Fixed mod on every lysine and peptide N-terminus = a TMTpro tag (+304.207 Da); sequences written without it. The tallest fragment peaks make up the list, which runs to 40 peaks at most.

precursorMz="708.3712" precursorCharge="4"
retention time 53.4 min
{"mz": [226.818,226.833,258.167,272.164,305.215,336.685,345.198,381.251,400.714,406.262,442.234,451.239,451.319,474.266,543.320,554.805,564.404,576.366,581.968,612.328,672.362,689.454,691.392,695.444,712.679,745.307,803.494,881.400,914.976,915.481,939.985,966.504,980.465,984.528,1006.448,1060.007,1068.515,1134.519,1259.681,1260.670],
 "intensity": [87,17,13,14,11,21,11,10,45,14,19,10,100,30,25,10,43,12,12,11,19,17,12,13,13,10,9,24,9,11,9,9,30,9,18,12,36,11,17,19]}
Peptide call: THEQTTAAERQTTFNDMIK (confident, 99%)
Modified residues: only the fixed ones | Formula: C108[13C]14H198N30[15N]4O40S | Precursor error: -0.7 ppm | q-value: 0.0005 | Measured neutral mass: 2829.456 Da
Interpreted peaks: y1 (451.319); y2 (564.404); y3 (695.444); y13^2 (914.976); b1 (406.262); b2 (543.320); b2^2 (272.164); b3 (672.362); b3^2 (336.685); b4^2 (400.714); b5^2 (451.239); b16^2 (1068.515); b16^3 (712.679); b5-H2O^2 (442.234); b16-NH3^2 (1060.007); cleaved tag (305.215); y13^2 isotope (915.481)

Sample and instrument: The peptides come from proteins digested with trypsin. For these measurements the instrument was Orbitrap Fusion Lumos.